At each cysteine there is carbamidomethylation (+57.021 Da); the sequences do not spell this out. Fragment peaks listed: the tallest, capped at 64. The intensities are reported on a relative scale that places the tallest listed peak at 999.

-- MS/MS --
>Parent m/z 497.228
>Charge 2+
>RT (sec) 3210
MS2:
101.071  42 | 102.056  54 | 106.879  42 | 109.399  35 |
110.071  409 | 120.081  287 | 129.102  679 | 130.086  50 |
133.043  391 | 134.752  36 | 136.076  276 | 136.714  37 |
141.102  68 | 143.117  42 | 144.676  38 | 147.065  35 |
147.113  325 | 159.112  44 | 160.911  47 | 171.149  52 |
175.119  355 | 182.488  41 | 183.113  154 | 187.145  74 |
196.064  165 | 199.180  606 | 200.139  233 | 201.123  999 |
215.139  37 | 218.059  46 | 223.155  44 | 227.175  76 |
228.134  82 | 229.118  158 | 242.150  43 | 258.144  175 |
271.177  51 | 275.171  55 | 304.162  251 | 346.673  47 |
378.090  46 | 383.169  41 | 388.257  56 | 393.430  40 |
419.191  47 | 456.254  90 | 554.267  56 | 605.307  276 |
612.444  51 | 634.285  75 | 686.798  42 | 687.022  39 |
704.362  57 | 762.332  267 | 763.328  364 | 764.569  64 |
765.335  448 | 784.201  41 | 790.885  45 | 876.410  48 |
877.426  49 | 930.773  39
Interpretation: DLCGCLQK - 98%
PTMs: only the fixed ones | Chemical formula: C39H68N12O14S2 | Backbone bonds with an ion: 5 of 7 | Source protein: Nucleolar complex protein 2 homolog (Noc2l, Q9WV70) | Position in protein: 215-222 | Protein's organism: Mus musculus | Stretches of unproven order: D1-L2, G4-C5
Annotation: 201.123 = a2+; 129.102 = y1-H2O+; 765.335 = y6+; 133.043 = C(cam) immonium; 147.113 = y1+; 605.307 = y5+; 258.144 = y2-NH3+; 229.118 = b2+; 388.257 = y3+; 275.171 = y2+; 130.086 = y1-NH3+; 378.090 = int. CGC; 101.071 = Q immonium; 383.169 = y6++

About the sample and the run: Source species: Mus musculus. Recorded for this sample: strain: E14 embryonic stem cells; material: nuclear extract; genotype: endogenous N-terminal FLAG-HA-tagged Kat6b; treatment: FLAG affinity purification, bait KAT6B; extract: anti-FLAG pull-down eluate, in-gel trypsin digest. The peptides come from proteins digested with trypsin. Which instrument and fragmentation? Orbitrap Fusion Lumos and HCD.